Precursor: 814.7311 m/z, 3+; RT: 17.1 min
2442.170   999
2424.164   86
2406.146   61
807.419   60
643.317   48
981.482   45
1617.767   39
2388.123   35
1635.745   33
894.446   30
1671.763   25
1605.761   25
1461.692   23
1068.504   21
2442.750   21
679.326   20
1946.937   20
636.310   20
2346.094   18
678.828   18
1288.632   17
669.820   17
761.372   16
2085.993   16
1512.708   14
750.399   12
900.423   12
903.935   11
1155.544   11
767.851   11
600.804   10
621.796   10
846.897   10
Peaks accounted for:
| m/z | ion |
|---|---|
| 600.804 | b12++ |
| 621.796 | y14++ |
| 643.317 | b6 |
| 678.828 | b14-H2O++ |
| 679.326 | b14-NH3++ |
| 750.399 | y8 |
| 807.419 | y9 |
| 846.897 | b18++ |
| 894.446 | y10 |
| 900.423 | y20++ |
| 981.482 | y11 |
| 1068.504 | y12 |
| 1155.544 | y13 |
| 1461.692 | b15 |
| 1617.767 | b17-H2O |
| 1635.745 | b17 |
| 1671.763 | y19 |
| 1946.937 | y21 |
| 2442.170 | prec |
Leading candidate: VTGTHFKPSTSGSSSSSGLSTGSGTK (good)
PTMs: none | Elemental formula: C100H164N30O41 | Theoretical neutral mass: 2441.1670 Da | Share of listed intensity explained: 80% | Cleavages seen: 10 of 25 | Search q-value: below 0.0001 | Protein: Fibrinogen alpha chain isoform X1 (fga, A0A1S3SBW9) | Position in protein: 274-299 | Residues the ladder does not order: V1-H5, P8-G12, L19-K26

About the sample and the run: Proteins were subjected to digestion with trypsin. Data were collected on timsTOF Pro.